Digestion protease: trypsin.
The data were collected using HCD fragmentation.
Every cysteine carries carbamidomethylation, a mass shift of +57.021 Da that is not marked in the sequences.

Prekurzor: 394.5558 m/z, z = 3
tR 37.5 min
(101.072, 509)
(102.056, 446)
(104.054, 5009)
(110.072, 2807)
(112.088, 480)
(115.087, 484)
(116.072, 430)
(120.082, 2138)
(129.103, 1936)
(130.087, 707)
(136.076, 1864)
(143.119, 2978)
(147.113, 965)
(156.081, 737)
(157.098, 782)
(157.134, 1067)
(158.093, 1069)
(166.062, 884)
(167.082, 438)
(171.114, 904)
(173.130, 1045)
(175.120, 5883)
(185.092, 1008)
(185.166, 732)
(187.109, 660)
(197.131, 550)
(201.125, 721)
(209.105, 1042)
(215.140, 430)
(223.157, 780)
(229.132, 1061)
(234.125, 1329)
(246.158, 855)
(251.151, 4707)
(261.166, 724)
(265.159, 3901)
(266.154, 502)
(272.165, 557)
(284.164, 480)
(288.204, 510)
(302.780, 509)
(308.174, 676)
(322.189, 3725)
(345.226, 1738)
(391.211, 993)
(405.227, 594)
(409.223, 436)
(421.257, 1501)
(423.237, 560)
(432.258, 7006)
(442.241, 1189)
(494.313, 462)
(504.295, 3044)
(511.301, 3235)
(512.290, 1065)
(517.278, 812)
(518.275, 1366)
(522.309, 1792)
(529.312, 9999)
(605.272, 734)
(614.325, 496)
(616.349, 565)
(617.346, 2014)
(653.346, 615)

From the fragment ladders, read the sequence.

With m/z 394.5558 and charge 3+, the precursor has a neutral mass of 1180.646 Da.

y ladder (C-terminus first), start = water + proton (19.018):
y1 175.120: +156.102 = R
y2 246.158: +71.038 = A
y3 345.226: +99.068 = V
y4 432.258: +87.032 = S
y5 529.312: +97.054 = P
Last y ion to whole peptide (MH+): 652.34 = a gap (residues unknown)

Beginning at a proton (1.007), read the b ions from the N-terminus:
b2 251.151: +250.144 = a gap, perhaps H + L/I
b3 322.189: +71.038 = A
b4 421.257: +99.068 = V
b5 522.309: +101.052 = T
b6 653.346: +131.037 = M

Putting the steps together: [gap 250.144]AVTMPSVAR. This is not a full sequence.

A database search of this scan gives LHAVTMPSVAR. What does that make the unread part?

Gap 250.144 -> LH (250.143)
Calculated mass 1180.639 Da; observed 1180.646 Da.

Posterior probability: 99%
Peak annotations: {"104.054": "immonium M", "110.072": "immonium H", "112.088": "immonium R-NH3", "143.119": "AV-CO internal", "157.098": "PS-CO internal", "158.093": "y1-NH3", "167.082": "PS-H2O internal", "171.114": "AV internal", "173.130": "VT-CO internal", "175.120": "y1", "185.092": "PS internal", "187.109": "SV internal", "201.125": "VT internal", "209.105": "HA internal", "223.157": "a2", "229.132": "y2-NH3", "246.158": "y2", "251.151": "b2", "265.159": "y5^2", "284.164": "PSV internal", "308.174": "HAV internal", "322.189": "b3", "345.226": "y3", "409.223": "HAVT internal", "421.257": "b4", "432.258": "y4", "494.313": "a5", "504.295": "b5-H2O", "511.301": "y5-H2O", "512.290": "y5-NH3", "522.309": "b5", "529.312": "y5", "653.346": "b6"}